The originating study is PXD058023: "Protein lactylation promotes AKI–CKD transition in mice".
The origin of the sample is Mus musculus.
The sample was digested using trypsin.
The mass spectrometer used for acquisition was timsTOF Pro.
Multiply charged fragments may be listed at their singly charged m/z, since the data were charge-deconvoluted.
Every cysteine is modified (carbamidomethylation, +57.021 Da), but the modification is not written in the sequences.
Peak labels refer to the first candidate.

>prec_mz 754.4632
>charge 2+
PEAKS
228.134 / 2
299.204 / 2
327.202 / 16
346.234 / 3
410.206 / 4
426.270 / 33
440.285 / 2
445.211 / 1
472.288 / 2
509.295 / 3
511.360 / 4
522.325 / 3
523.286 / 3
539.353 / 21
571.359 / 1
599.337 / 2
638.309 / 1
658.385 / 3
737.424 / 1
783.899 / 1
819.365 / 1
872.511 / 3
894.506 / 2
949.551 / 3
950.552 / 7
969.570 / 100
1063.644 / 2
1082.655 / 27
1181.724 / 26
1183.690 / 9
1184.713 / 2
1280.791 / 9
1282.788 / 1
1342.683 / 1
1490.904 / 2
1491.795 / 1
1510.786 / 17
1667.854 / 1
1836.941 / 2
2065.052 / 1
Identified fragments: y4 (472.288) | y5 +V (571.359) | y6 +S (658.385) | y7 +K[hydroxyisobutyryl] (872.511) | y8 +P (969.570) | y9 +I (1082.655) | y10 +V (1181.724) | y11 +V (1280.791) | b2 +NL (228.134) | b3 +V (327.202) | b4 +V (426.270) | b5 +I (539.353) | b5-NH3 (522.325) | a3 (299.204) | a5 (511.360) | int(PK[hydroxyisobutyryl]SVT) (599.337)
Best hit: NLVVIPK[hydroxyisobutyryl]SVTPVR
Reliability: 90%
Close rivals: -
Modifications: hydroxyisobutyrylation on K7
Formula: C69H122N18O19
Source protein: Aldo-keto reductase family 1 member B1 (Akr1b1, P45376)
Protein's organism: Mus musculus